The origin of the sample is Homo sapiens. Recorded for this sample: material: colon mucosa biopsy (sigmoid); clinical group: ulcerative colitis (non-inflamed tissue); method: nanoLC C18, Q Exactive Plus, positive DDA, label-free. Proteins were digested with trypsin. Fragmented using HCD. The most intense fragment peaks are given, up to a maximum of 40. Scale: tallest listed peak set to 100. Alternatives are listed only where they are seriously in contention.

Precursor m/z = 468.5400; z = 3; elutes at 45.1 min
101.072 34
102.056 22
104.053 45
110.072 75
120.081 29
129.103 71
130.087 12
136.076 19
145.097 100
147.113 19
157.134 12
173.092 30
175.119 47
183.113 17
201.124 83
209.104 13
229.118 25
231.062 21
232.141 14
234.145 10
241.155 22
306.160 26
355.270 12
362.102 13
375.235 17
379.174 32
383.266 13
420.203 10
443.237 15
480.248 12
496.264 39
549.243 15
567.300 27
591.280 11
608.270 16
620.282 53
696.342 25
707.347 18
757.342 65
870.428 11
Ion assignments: 175.119 = y1 +R, 306.160 = y2 +M, 420.203 = y3 +N, 549.243 = y4 +E, 620.282 = y5 +A, 757.342 = y6 +H, 379.174 = y6 2+, 870.428 = y7 +I, 173.092 = b2 +TA, 145.097 = a2, 209.104 = int. HA, 231.062 = int. N(+0.98)D, 362.102 = int. N(+0.98)DM, 102.056 = Imm-E, 104.053 = Imm-M, 110.072 = Imm-H
Top candidate: TAN(+0.98)DMIHAENMR (secure, 98%)
Mods: deamidation on N3 | Molecular formula: C55H90N18O21S2 | Monoisotopic mass: 1402.5969 Da | Precursor error: +0.9 ppm | Matched intensity: 50% | Backbone bonds with an ion: 8 of 11 | From protein: Moesin (MSN, P26038) | Position in protein: 539-550 | Precursor neutral mass: 1402.598 Da